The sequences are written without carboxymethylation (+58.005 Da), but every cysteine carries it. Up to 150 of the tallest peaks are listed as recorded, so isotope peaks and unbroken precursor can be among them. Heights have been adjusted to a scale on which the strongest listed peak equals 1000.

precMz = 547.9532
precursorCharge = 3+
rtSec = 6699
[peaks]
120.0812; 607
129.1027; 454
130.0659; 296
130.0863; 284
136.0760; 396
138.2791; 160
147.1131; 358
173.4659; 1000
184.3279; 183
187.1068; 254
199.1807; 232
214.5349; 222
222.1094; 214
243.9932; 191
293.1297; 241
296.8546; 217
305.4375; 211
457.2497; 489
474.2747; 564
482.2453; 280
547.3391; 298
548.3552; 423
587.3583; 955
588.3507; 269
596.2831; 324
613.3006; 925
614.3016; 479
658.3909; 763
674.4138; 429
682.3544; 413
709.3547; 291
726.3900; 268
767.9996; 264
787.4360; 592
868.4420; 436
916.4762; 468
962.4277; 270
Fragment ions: y1 at 147.11, y4 at 474.27, y5 at 587.36, y6 at 658.39, y7 at 787.44, y8 at 916.48, b2^2+ at 136.08, b5 at 613.30, b6 at 726.39, y1-H2O at 129.10, y1-NH3 at 130.09, y4-NH3 at 457.25, b5-NH3 at 596.28, b6-NH3 at 709.35, b5 M+1 at 614.30
Ranking: {"[Formyl]-NKLNDLEEALQQAK": "medium"}

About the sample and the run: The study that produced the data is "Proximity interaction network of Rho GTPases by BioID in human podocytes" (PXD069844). Origin (species): Homo sapiens. BioID proximity labelling in immortalized human podocytes with BirA-tagged RhoA, Rac1 and Cdc42 baits. Baits cover wild-type, nucleotide-free and constitutively active forms to map interactors of each nucleotide state. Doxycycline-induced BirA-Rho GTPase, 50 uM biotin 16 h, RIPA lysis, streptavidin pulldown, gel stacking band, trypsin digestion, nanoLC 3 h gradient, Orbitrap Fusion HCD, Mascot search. Conditions of this sample: material: immortalized podocytes, streptavidin pulldown; treatment: BioID bait Rac1; genotype: wild type. enzyme=trypsin. Analysis was carried out on Orbitrap Fusion.